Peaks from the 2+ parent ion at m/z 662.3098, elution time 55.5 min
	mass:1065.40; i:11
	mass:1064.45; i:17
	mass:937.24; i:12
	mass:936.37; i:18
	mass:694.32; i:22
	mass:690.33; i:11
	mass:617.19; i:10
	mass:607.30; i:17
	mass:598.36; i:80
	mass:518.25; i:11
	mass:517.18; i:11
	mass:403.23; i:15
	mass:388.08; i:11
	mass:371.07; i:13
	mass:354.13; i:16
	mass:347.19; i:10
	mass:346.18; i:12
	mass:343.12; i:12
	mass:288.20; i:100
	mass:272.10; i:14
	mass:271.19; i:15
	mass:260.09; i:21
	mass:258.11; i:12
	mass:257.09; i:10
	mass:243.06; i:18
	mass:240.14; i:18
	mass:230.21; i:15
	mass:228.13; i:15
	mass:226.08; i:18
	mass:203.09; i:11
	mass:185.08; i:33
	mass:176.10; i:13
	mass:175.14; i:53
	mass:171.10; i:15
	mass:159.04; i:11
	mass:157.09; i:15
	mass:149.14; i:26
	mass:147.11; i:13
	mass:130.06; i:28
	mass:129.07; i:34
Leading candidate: MQQNQSGFDLR
Confidence: 99%
Mods: none; Formula: C54H86N18O19S; Error: +1.0 ppm; Cleavages seen: 7 of 10; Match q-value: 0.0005; Organism: Escherichia coli; Neutral mass: 1322.605 Da; Residues the ladder does not order: M1-Q2, N4-Q5, G7-F8
Annotated peaks: 288.20 -> y2, 175.14 -> y1, 694.32 -> y6, 260.09 -> b2, 243.06 -> b2-NH3, 936.37 -> y8, 1064.45 -> y9, 607.30 -> y5, 403.23 -> y3, 271.19 -> y2-NH3, 157.09 -> y1-H2O, 371.07 -> b3-NH3, 937.24 -> y8 13C, 1065.40 -> y9 13C, 388.08 -> b3

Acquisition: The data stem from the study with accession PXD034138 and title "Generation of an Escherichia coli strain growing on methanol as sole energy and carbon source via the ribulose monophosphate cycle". The material is from Escherichia coli. Recorded for this sample: material: cells. Protease for the digest: trypsin. Acquired on Orbitrap Fusion Lumos. Fragments were measured at unit resolution, so match them within 0.5 m/z.